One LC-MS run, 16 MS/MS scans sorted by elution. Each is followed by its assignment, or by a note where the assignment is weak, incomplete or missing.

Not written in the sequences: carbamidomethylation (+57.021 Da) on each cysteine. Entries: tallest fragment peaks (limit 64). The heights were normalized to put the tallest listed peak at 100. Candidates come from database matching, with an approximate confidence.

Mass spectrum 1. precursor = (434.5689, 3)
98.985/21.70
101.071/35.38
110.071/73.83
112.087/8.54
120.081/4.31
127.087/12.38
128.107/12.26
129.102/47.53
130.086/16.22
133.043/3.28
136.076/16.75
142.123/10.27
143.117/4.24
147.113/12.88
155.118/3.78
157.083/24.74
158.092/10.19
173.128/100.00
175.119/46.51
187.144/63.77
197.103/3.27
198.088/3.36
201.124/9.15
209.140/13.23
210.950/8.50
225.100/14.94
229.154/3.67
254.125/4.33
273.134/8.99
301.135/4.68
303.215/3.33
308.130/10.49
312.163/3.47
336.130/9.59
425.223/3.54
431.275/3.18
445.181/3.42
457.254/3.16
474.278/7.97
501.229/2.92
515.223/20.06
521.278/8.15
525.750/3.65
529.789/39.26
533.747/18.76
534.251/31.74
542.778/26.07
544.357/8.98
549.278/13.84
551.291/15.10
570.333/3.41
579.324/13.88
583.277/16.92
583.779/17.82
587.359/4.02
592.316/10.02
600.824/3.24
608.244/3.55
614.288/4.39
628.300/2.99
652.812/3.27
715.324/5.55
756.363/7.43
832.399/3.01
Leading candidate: TVNREDLQK(carb)R (confidence 70%)
Peak assignments: y1 (175.119), y3 (474.278), y4 (587.359), y8^2 (551.291), y9^2 (600.824), b2 (201.124), y1-17 (158.092), y3-17 (457.254), y4-17 (570.333), y8-17^2 (542.778), y9-17^2 (592.316), b5-17 (583.277), a2 (173.128), internal NRED (515.223), imm. Q (101.071), imm. R-17 (112.087)

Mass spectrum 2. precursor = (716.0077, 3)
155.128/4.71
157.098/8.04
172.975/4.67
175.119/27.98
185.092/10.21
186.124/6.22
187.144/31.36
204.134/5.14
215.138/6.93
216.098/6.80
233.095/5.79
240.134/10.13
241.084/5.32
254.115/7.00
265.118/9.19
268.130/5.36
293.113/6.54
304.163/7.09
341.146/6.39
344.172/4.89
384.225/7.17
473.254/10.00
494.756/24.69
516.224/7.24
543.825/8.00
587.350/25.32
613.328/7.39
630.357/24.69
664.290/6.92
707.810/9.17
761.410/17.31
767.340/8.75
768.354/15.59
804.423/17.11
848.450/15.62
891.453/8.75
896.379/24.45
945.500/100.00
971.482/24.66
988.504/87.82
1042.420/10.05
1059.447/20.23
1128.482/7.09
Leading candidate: YEKEMTNYVPSSSPTGK(carb)GK (confidence 85%)
Error: -1.7 ppm; Share of listed intensity explained: 47%
Peak assignments: y2 (204.134), y6 (630.357), y8 (804.423), y9 (891.453), y10 (988.504), y10^2 (494.756), b2 (293.113), b5^2 (341.146), b7 (896.379), b8 (1059.447), y2-18 (186.124), y6-17 (613.328), y10-17 (971.482), b8-17 (1042.420), a2 (265.118), internal PS-28 (157.098), internal PS (185.092), internal TN (216.098), internal MT (233.095)

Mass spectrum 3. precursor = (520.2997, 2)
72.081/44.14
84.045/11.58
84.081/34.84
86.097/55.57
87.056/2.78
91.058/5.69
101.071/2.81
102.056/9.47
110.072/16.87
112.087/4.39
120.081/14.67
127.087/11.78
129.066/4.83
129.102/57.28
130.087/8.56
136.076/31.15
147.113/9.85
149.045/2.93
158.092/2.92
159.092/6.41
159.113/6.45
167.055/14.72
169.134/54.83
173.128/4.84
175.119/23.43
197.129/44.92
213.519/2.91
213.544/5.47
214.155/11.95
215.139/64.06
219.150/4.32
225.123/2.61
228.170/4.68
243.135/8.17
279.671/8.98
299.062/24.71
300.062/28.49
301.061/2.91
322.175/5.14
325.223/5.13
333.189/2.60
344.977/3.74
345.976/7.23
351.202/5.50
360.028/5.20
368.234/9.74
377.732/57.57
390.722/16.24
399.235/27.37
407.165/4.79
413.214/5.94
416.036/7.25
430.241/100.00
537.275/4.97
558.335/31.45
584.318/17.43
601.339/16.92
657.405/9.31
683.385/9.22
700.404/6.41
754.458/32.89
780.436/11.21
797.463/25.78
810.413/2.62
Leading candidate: ELPVK(carb)PTGR (confidence 85%)
Error: +2.5 ppm; Share of listed intensity explained: 52%
Peak assignments: y1 (175.119), y3 (333.189), y4 (430.241), y5 (601.339), y6 (700.404), y7 (797.463), y7^2 (399.235), b2 (243.135), y1-17 (158.092), y4-17 (413.214), y5-17 (584.318), y6-17 (683.385), y7-17 (780.436), y7-17^2 (390.722), b2-18 (225.123), b3-18 (322.175), a1 (102.056), a2 (215.139), internal PV-28 (169.134), internal PV (197.129), imm. V (72.081), imm. E-18 (84.045), imm. L/I (86.097), imm. R-17 (112.087)

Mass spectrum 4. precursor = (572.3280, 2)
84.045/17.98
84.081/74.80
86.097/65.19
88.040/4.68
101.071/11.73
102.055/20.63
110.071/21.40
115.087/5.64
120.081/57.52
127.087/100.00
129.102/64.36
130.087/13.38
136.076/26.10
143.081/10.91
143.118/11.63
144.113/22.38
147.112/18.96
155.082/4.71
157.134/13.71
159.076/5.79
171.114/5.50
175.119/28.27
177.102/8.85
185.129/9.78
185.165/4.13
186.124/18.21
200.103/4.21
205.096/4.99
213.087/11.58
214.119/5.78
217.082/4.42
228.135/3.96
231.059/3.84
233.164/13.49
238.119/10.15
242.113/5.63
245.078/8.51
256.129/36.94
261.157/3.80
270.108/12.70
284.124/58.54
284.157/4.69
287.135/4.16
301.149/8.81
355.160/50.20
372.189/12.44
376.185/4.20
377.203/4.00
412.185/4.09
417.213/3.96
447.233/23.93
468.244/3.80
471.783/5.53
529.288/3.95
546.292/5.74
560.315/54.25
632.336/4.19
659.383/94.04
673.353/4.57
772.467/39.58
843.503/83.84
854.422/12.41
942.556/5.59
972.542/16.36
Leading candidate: K(carb)EAIVINTGR (confidence 80%); alternatively (carb)-KEAIVINTGR (confidence 10%)
Localization is not certain.
Peak assignments, taking the likeliest candidate: y1 (175.119), y4 (447.233), y5 (560.315), y6 (659.383), y7 (772.467), y8 (843.503), y9 (972.542), b2 (301.149), b3 (372.189), b2-17 (284.124), b3-17 (355.160), b4-17 (468.244), b5-17^2 (284.157), a1 (144.113), internal AI-28 (157.134), internal TG (159.076), internal AI (185.129), internal IN (228.135), imm. E-18 (84.045), imm. L/I (86.097), imm. E (102.055)

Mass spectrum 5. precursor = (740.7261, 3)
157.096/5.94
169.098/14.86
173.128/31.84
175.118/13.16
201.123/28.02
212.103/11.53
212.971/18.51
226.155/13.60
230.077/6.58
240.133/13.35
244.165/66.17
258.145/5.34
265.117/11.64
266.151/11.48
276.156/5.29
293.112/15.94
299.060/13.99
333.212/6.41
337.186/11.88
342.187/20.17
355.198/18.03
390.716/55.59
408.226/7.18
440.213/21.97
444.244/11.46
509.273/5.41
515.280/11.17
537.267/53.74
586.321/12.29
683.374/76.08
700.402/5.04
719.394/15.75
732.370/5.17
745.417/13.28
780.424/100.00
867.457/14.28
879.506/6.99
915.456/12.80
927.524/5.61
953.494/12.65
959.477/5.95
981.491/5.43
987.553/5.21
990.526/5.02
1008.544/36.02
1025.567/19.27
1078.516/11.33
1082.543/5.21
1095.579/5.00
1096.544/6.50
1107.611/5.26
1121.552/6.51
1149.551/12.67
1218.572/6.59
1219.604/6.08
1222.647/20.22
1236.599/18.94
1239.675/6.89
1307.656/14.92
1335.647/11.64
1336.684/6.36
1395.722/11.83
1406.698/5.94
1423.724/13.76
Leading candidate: K(carb)GTTLRPVEVDNSPPAAAEPK (confidence 50%); alternatively (carb)-KGTTLRPVEVDNSPPAAAEPK (confidence 35%)
Localization is not certain.
Peak assignments, taking the likeliest candidate: y2 (244.165), y4 (444.244), y5 (515.280), y5^2 (258.145), y6 (586.321), y7 (683.374), y7^2 (342.187), y8 (780.424), y8^2 (390.716), y9 (867.457), y10 (981.491), y11 (1096.544), y14 (1423.724), b6 (700.402), b9 (1025.567), b11 (1239.675), y2-18 (226.155), y3-18 (355.198), y11-18 (1078.516), y14-17 (1406.698), b2-17 (212.103), b8-17 (879.506), b9-17 (1008.544), b10-17 (1107.611), b11-17 (1222.647), b12-17 (1336.684), internal PA (169.098), internal DN (230.077), internal PAA (240.133), internal PPA (266.151), internal PPAA (337.186), internal PPAAA (408.226), internal PAAAE (440.213), internal PPAAAE (537.267)

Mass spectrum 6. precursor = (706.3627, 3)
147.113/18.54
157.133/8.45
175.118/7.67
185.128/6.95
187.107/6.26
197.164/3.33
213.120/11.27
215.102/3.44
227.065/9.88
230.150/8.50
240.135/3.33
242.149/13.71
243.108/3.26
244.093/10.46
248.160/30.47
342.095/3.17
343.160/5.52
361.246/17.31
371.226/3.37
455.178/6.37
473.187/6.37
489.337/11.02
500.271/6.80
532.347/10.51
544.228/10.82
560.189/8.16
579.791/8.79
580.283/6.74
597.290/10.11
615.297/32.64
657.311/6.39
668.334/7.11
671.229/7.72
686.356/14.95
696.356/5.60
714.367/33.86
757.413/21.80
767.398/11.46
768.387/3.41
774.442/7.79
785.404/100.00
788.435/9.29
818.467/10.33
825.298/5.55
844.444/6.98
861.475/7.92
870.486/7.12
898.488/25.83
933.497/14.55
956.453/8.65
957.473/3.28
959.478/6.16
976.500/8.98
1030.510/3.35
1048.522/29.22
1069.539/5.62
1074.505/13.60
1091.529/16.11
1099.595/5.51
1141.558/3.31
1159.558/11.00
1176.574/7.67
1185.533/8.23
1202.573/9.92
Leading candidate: KLEEDVAIQDDSNQK(carb)LTK (confidence 90%)
Error: +0.7 ppm; Share of listed intensity explained: 65%
Peak assignments: y1 (147.113), y2 (248.160), y3 (361.246), y4 (532.347), y6 (774.442), y7 (861.475), y8 (976.500), y9 (1091.529), b3 (371.226), b4 (500.271), b5 (615.297), b6 (714.367), b7 (785.404), b8 (898.488), b10 (1141.558), y2-18 (230.150), y6-17 (757.413), y7-17 (844.444), y8-17 (959.478), y9-17 (1074.505), y10-17 (1202.573), b5-18 (597.290), b6-18 (696.356), b7-18 (767.398), a8 (870.486), internal AI-28 (157.133), internal AI (185.128), internal DV-28 (187.107), internal DV (215.102), internal IQ (242.149), internal NQ (243.108), internal QD (244.093), internal EEDV (473.187)

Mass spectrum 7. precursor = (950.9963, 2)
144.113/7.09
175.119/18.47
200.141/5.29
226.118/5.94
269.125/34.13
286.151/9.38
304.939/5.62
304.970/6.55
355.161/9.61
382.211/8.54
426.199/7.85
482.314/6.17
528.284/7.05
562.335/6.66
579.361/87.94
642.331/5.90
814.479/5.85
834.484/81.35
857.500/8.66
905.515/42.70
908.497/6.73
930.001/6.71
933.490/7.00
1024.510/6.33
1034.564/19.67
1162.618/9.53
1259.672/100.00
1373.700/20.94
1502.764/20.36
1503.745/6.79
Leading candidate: (carb)-KNIENPQEAPSAPPPIR (confidence 65%); alternatively K(carb)NIENPQEAPSAPPPIR (confidence 25%)
Localization is not certain.
Peak assignments, taking the likeliest candidate: y1 (175.119), y4 (482.314), y5 (579.361), y8 (834.484), y9 (905.515), y10 (1034.564), y11 (1162.618), y12 (1259.672), y13 (1373.700), y14 (1502.764), b2 (286.151), b4 (528.284), b5 (642.331), y5-17 (562.335), b2-17 (269.125), b3-17 (382.211), a1 (144.113), internal PQ (226.118), internal PQE (355.161), internal PQEA (426.199)

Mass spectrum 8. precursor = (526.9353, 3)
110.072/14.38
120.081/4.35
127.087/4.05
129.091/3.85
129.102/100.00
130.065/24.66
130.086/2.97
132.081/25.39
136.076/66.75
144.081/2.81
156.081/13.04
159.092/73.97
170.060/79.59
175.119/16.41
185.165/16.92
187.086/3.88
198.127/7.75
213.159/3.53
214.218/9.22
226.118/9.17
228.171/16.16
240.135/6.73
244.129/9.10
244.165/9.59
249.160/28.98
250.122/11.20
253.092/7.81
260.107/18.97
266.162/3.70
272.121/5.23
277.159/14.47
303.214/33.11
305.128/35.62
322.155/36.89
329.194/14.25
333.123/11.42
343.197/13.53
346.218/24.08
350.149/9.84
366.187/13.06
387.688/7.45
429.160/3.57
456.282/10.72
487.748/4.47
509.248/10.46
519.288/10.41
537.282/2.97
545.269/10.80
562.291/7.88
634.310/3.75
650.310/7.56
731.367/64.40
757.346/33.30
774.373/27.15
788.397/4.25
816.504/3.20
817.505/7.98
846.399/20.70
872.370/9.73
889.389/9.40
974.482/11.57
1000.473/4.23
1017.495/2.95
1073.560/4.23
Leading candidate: no confident match

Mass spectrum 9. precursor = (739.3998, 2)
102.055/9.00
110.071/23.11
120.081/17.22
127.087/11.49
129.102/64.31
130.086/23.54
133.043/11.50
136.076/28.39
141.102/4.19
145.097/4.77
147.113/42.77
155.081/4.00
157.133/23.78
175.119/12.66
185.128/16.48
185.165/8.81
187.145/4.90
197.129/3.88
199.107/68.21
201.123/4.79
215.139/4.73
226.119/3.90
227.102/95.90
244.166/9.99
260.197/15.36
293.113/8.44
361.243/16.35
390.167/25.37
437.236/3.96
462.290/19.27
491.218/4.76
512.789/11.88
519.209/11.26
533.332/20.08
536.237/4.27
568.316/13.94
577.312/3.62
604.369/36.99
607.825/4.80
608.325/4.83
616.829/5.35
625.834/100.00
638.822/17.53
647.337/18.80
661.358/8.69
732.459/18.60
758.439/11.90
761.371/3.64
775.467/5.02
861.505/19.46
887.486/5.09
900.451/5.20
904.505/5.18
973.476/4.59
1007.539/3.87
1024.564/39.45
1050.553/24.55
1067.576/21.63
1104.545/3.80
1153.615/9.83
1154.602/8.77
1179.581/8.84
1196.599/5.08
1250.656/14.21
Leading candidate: no confident match

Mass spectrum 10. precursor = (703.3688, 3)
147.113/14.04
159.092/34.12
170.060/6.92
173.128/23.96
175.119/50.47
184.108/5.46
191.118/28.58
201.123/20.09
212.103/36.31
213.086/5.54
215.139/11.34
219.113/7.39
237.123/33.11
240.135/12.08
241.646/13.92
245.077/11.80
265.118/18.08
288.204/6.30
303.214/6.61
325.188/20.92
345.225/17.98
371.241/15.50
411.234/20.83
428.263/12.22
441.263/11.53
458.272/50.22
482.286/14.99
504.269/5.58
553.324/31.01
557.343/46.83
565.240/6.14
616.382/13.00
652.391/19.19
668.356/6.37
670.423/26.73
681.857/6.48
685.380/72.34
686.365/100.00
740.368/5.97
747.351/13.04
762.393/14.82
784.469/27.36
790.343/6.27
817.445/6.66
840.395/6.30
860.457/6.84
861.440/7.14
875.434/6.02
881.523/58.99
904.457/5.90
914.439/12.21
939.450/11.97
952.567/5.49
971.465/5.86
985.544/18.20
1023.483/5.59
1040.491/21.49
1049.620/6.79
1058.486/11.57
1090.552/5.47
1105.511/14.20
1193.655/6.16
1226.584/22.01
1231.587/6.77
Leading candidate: AFTGEGHTLGSPAPNLVSPVR isolated at M+1 (confidence 99%)
Share of listed intensity explained: 37%
Peak assignments: y1 (175.119), y3 (371.241), y4 (458.272), y5 (557.343), y6 (670.423), y7 (784.469), y8 (881.523), y8^2 (441.263), y9 (952.567), y10 (1049.620), y12 (1193.655), b2 (219.113), b9 (914.439), b10 (971.465), b11 (1058.486), b13 (1226.584), b11-18 (1040.491), a2 (191.118), internal PNL (325.188)

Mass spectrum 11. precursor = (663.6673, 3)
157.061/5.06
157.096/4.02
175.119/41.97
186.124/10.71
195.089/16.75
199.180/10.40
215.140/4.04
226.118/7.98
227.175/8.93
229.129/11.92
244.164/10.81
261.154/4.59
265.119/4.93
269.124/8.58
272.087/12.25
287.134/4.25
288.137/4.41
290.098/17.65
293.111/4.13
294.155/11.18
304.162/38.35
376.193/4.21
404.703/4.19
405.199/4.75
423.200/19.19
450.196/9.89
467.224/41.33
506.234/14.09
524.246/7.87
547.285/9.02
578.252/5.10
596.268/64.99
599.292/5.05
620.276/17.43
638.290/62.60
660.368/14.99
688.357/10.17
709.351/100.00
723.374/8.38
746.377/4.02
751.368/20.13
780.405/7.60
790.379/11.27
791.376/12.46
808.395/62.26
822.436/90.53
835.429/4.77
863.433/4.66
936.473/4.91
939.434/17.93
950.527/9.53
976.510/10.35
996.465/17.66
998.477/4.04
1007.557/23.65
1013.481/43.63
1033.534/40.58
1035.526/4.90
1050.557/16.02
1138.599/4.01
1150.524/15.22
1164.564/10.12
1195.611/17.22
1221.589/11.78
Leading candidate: HGVETNLGMGK(carb)LIEYER (confidence 90%)
Error: +0.8 ppm; Share of listed intensity explained: 78%
Peak assignments: y1 (175.119), y2 (304.162), y3 (467.224), y4 (596.268), y5 (709.351), y6 (822.436), y8 (1050.557), b2 (195.089), b3 (294.155), b4 (423.200), b5 (524.246), b6 (638.290), b7 (751.368), b7^2 (376.193), b8 (808.395), b8^2 (404.703), b9 (939.434), b10 (996.465), y2-17 (287.134), y3-17 (450.196), y4-18 (578.252), y7-17 (976.510), y8-17 (1033.534), y9-17 (1164.564), y10-17 (1221.589), b5-18 (506.234), b6-18 (620.276), b8-18 (790.379), b8-17 (791.376), b11-17 (1150.524), b13-18^2 (688.357), a7 (723.374), a8 (780.405), internal GV (157.096), internal LI-28 (199.180), internal LI (227.175), internal GK(carb) (229.129), internal EY-28 (265.119), internal EY (293.111)

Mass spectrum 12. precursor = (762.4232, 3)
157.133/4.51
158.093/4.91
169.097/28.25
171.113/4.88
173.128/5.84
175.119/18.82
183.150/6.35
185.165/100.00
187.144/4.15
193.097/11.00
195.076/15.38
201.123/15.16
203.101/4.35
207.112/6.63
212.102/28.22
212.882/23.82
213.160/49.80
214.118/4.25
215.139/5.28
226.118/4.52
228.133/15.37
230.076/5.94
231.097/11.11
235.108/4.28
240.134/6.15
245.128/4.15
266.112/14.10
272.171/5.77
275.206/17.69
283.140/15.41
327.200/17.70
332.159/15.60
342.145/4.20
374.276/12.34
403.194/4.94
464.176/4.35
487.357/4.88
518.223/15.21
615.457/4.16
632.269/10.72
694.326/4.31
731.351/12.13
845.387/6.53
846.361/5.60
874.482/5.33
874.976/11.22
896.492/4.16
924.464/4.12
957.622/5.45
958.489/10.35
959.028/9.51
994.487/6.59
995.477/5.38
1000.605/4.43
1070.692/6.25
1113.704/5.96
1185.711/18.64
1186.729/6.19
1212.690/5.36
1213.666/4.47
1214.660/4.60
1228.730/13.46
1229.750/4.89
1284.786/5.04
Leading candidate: unknown

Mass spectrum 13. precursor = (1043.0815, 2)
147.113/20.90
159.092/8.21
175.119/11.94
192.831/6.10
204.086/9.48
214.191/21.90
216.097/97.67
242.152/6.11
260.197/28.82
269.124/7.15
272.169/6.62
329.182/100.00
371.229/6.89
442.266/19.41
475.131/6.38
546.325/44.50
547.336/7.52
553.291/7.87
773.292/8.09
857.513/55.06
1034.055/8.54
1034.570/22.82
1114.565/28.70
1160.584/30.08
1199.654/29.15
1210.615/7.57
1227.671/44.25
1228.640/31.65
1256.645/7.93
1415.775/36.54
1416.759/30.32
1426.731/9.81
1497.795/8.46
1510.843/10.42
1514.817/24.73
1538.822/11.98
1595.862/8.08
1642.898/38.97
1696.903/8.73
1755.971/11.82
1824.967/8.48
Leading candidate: TNLLQVCERIPTIGTQLK isolated at M+1 (confidence 99%)
Share of listed intensity explained: 74%
Peak assignments: y1 (147.113), y2 (260.197), y5 (546.325), y8 (857.513), y12 (1415.775), y13 (1514.817), y14 (1642.898), y15 (1755.971), b2 (216.097), b3 (329.182), b4 (442.266), b9 (1114.565), b10 (1227.671), b13 (1538.822), b14 (1595.862), b15 (1696.903), b16 (1824.967), y3-17 (371.229), y13-17 (1497.795), b5-17 (553.291), b10-17 (1210.615), a10 (1199.654), a13 (1510.843), precursor-17^2 (1034.055)

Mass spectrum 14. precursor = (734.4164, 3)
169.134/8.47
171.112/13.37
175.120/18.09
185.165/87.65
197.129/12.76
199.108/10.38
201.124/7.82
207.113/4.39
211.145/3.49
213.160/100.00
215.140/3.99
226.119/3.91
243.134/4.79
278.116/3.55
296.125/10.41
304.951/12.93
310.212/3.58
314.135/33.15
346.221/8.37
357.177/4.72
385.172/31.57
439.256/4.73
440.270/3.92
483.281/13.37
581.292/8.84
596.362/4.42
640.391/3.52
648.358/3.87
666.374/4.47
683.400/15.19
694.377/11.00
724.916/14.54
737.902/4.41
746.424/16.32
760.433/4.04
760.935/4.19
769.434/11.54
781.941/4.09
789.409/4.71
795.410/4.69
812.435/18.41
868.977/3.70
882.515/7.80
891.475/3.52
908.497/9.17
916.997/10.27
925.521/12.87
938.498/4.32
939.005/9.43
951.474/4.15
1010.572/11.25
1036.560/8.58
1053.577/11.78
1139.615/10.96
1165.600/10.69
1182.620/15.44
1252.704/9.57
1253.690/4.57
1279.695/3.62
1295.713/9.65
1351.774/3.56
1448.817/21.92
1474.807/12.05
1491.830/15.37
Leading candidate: IVIPTDAPVLEQIESLHK(carb)R (confidence 90%)
Error: +2.6 ppm; Share of listed intensity explained: 76%
Peak assignments: y1 (175.120), y2 (346.221), y3 (483.281), y4 (596.362), y5 (683.400), y6 (812.435), y7 (925.521), y8 (1053.577), y9 (1182.620), y10 (1295.713), y10^2 (648.358), y12 (1491.830), y12^2 (746.424), y13^2 (781.941), y16^2 (938.498), b2 (213.160), y5-17 (666.374), y6-17 (795.410), y7-17 (908.497), y8-17 (1036.560), y9-17 (1165.600), y12-17 (1474.807), y12-17^2 (737.902), a2 (185.165), internal PV-28 (169.134), internal PT-28 (171.112), internal PV (197.129), internal PT (199.108), internal SL (201.124), internal IP (211.145), internal LE-28 (215.140), internal LE (243.134), internal PTD-18 (296.125), internal VIP (310.212), internal PTD (314.135), internal PTDA (385.172), internal PVLE (439.256), internal PTDAPV (581.292), y16^2+i (939.005)

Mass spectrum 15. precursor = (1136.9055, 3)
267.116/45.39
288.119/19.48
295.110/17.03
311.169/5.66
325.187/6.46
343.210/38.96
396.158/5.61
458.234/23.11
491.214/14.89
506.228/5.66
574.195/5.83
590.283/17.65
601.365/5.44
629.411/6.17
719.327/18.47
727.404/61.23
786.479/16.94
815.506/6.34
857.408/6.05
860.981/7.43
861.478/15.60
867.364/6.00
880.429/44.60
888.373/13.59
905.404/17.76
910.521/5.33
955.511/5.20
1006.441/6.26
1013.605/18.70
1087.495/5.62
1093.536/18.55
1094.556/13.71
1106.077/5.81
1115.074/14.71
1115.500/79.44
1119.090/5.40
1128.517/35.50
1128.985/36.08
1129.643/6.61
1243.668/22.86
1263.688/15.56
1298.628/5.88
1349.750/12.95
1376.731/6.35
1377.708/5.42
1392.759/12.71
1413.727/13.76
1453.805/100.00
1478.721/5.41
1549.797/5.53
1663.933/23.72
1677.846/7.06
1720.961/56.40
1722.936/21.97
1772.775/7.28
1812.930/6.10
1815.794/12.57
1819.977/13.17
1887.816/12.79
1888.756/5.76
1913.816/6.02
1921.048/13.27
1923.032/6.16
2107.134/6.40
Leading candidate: MYTGEPYTEVEWTVGPIPIDDNLGKEVVVR isolated at M+2 (confidence 90%)
Share of listed intensity explained: 45%
Peak assignments: y5 (601.365), y7 (786.479), y9 (1013.605), y11 (1243.668), y13 (1453.805), y13^2 (727.404), y15 (1663.933), y16 (1720.961), y16^2 (860.981), y17^2 (910.521), y18 (1921.048), y19 (2107.134), b2 (295.110), b3 (396.158), a2 (267.116), internal TGE (288.119), internal EPYT (491.214), internal PYTEV (590.283), internal PYTEVE (719.327), y16^2+i (861.478)

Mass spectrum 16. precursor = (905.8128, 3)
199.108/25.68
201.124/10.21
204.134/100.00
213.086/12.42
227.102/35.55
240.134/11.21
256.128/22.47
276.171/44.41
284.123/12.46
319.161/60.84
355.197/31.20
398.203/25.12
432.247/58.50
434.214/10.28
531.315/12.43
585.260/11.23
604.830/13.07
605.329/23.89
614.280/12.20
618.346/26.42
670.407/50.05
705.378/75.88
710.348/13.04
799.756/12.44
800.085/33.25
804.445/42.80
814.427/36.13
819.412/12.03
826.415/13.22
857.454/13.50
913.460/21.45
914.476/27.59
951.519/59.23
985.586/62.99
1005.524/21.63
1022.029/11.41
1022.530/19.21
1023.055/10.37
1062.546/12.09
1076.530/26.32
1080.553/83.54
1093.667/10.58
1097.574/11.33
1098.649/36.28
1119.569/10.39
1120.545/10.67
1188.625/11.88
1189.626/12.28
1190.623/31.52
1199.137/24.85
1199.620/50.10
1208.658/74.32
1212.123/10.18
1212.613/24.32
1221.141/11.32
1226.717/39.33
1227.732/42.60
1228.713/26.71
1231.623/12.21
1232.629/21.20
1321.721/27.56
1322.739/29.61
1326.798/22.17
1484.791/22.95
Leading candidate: FKPEK(carb)TDLSAAYIKEFVSSVLDGK (confidence 80%); alternatively FK(carb)PEKTDLSAAYIKEFVSSVLDGK (confidence 5%)
Localization is not certain.
Peak assignments, taking the likeliest candidate: y2 (204.134), y3 (319.161), y4 (432.247), y5 (531.315), y6 (618.346), y7 (705.378), y8 (804.445), y9 (951.519), y10 (1080.553), y11 (1208.658), y11^2 (604.830), y12 (1321.721), y13 (1484.791), y16^2 (857.454), y19^2 (1022.029), b2 (276.171), b11 (1231.623), b21^2 (1199.137), y10-18 (1062.546), y11-18 (1190.623), y22-17^2 (1212.123), internal PE-28 (199.108), internal LS (201.124), internal PE (227.102), internal KPE (355.197), internal PEK(carb) (398.203), internal PEK(carb)TD (614.280), y19^2+i (1022.530)

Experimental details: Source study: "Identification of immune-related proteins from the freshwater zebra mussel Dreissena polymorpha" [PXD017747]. Species: Dreissena polymorpha. Proteins were cut into peptides with trypsin. For these measurements the instrument was Q Exactive HF.